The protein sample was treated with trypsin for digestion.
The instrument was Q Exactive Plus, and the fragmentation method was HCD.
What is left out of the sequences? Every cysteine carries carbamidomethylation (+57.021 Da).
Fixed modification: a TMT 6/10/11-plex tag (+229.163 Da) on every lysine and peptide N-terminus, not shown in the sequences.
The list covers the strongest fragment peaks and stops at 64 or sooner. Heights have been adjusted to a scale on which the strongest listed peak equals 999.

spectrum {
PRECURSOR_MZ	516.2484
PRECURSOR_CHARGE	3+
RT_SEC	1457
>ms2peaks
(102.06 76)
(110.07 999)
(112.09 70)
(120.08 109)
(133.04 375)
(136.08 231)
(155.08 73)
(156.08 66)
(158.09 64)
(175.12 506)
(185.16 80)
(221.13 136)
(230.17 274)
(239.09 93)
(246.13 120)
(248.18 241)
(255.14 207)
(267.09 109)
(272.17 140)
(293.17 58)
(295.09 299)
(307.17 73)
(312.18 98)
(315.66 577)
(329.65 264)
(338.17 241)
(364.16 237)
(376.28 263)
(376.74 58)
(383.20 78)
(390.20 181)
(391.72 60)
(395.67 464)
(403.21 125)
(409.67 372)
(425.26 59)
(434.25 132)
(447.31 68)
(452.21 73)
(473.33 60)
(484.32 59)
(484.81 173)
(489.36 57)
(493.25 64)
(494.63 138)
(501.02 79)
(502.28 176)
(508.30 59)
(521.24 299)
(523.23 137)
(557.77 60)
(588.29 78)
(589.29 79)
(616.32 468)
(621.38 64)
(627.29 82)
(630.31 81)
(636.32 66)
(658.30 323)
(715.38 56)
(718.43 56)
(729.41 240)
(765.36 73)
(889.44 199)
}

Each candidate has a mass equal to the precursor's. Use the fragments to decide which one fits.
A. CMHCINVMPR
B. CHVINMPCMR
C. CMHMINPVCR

A fits best. Matched b and y ions per candidate: 13 for A, 2 for B and 6 for C.

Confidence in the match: 0.99
Labelled peaks: imm(H) 110.07; y(1) 175.12; y(5) 616.32; imm(C(cam)) 133.04; b(4)^2 409.67; b(3) 658.30; b(2) 521.24; tag ion 230.17; b(3)^2 329.65; y(6) 729.41; y(2)-NH3 255.14; y(7) 889.44; b(1) 390.20; y(4) 502.28; y(2) 272.17; b(6)^2 523.23; y(3) 403.21; a(3) 630.31; imm(R-NH3) 112.09; a(2) 493.25; y(1)-NH3 158.09